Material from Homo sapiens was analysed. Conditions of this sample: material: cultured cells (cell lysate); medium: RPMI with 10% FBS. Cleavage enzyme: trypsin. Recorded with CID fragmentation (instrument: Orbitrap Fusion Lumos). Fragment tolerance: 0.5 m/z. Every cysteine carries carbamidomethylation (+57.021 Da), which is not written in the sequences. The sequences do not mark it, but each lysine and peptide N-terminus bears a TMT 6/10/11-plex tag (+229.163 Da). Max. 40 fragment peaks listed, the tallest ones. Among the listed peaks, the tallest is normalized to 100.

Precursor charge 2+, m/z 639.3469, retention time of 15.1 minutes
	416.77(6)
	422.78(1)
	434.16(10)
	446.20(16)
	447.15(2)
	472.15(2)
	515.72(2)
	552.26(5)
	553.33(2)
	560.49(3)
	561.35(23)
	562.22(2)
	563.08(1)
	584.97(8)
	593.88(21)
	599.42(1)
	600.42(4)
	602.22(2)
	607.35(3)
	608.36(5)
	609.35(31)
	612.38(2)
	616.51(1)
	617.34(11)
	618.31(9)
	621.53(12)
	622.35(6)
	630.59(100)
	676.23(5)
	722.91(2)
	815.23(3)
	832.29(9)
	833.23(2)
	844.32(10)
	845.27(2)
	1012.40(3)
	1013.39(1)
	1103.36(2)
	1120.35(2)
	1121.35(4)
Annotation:
* 434.16 = y3+
* 676.23 = y5+
* 832.29 = y6+
* 416.77 = y6++
* 446.20 = b2+
* 602.22 = b3+
* 844.32 = b5+
* 1103.36 = b7+
* 552.26 = b7++
* 815.23 = y6-NH3+
* 630.59 = precursor-H2O++
* 447.15 = b2+ iso1
* 833.23 = y6+ iso1
* 845.27 = b5+ iso1
Call: TDRLEVCR
Chance of being right: 99%
Elemental formula: C49[13C]4H93N16[15N]O17S | Calculated monoisotopic mass: 1276.6761 Da | Mass error: +2.5 ppm | Bonds covered: 4 of 7 | Protein: Muscleblind-like protein 1 (MBNL1, Q9NR56) | Position in protein: 179-186 | Taxon: Homo sapiens | Precursor neutral mass: 1276.679 Da | Stretches of unproven order: T1-D2, L4-E5, V6-C7